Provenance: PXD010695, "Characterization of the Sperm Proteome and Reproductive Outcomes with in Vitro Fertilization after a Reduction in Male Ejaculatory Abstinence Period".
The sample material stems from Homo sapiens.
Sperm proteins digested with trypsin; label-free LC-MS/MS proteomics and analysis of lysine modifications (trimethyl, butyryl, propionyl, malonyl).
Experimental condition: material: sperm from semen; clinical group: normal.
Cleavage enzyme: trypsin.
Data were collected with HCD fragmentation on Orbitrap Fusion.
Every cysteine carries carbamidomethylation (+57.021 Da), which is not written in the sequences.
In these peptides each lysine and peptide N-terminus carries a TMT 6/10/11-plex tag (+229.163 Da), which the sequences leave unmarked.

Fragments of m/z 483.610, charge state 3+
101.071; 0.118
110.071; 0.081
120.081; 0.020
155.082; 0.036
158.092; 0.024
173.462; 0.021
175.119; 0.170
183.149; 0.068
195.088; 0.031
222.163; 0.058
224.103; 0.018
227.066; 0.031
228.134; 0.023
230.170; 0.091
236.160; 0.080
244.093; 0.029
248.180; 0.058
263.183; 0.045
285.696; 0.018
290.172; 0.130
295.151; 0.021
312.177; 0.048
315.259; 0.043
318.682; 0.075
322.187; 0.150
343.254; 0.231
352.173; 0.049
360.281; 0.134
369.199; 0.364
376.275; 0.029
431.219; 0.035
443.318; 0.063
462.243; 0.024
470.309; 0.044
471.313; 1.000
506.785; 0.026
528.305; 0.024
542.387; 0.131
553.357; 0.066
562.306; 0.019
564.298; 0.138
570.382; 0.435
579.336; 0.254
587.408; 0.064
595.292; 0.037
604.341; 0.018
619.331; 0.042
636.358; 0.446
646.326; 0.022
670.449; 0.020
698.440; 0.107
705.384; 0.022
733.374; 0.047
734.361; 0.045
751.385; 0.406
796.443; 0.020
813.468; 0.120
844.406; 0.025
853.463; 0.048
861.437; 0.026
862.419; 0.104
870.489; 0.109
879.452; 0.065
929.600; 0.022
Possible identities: {"LQVQN(deam)GPIGHR": "99%"}
Formula: C60[13C]4H106N19[15N]O18 | Calculated monoisotopic mass: 1447.8099 Da | Explained intensity: 80% | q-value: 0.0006 | Neutral mass: 1447.808 Da | Order taken from the database: P7-I8
Fragment assignments:
y1: 175.119
y2: 312.177
y3: 369.199
y5: 579.336
y5(2+): 290.172
y6: 636.358
y6(2+): 318.682
y7: 751.385
y8: 879.452
b1: 343.254
b2: 471.313
b3: 570.382
b4: 698.440
b5: 813.468
b6: 870.489
y1-NH3: 158.092
y2-NH3: 295.151
y3-NH3: 352.173
y5-NH3: 562.306
y6-NH3: 619.331
y7-NH3: 734.361
y8-NH3: 862.419
b3-NH3: 553.357
b5-NH3: 796.443
b6-NH3: 853.463
a1: 315.259
a2: 443.318
a3: 542.387
a4: 670.449
int GP: 155.082
int GH: 195.088
int QV: 228.134
int QN(deam): 244.093
Imm-Q: 101.071
Imm-H: 110.071
tag ion: 230.170